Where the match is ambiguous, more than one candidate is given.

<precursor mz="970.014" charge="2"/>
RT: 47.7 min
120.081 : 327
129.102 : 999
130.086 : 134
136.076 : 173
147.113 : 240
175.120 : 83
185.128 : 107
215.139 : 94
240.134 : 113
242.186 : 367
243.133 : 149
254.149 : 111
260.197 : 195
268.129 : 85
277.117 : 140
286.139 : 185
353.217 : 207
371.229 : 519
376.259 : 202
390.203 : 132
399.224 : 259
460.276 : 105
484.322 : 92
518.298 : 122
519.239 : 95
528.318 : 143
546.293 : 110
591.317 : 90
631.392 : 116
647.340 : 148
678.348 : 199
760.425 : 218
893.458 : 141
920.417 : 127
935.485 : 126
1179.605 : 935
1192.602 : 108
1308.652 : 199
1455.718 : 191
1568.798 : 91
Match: LKELFEPFGTVSMAEIK, probability 99%
PTMs: none
Chemical formula: C90H143N19O26S
Calculated mass: 1938.0172 Da
Explained intensity: 71%
Residues whose order the peaks leave open: L1-K2, P7-F8, G9-V11, A14-E15
Assigned peaks:
120.081 : 327 (immonium F)
129.102 : 999 (y1-H2O)
130.086 : 134 (y1-NH3)
136.076 : 173 (none)
147.113 : 240 (y1)
175.120 : 83 (none)
185.128 : 107 (none)
215.139 : 94 (internal EL-CO)
240.134 : 113 (none)
242.186 : 367 (b2)
243.133 : 149 (internal EL)
254.149 : 111 (none)
260.197 : 195 (y2)
268.129 : 85 (none)
277.117 : 140 (internal FE)
286.139 : 185 (none)
353.217 : 207 (b3-H2O)
371.229 : 519 (b3)
376.259 : 202 (none)
390.203 : 132 (internal ELF)
399.224 : 259 (none)
460.276 : 105 (y4)
484.322 : 92 (none)
518.298 : 122 (internal KELF)
519.239 : 95 (none)
528.318 : 143 (none)
546.293 : 110 (none)
591.317 : 90 (y5)
631.392 : 116 (none)
647.340 : 148 (none)
678.348 : 199 (y6)
760.425 : 218 (b6)
893.458 : 141 (none)
920.417 : 127 (none)
935.485 : 126 (y9)
1179.605 : 935 (y11)
1192.602 : 108 (none)
1308.652 : 199 (y12)
1455.718 : 191 (y13)
1568.798 : 91 (y14)

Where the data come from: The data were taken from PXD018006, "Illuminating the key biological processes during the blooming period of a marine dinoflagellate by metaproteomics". This sample is of Prorocentrum donghaiense origin. The sample: material: cells (field phytoplankton); setting: coastal sea, dinoflagellate bloom area; extract: tryptic peptides, high-pH reversed-phase fraction. enzyme=trypsin. The fragmentation method was HCD, and the measurements were made on Q Exactive HF.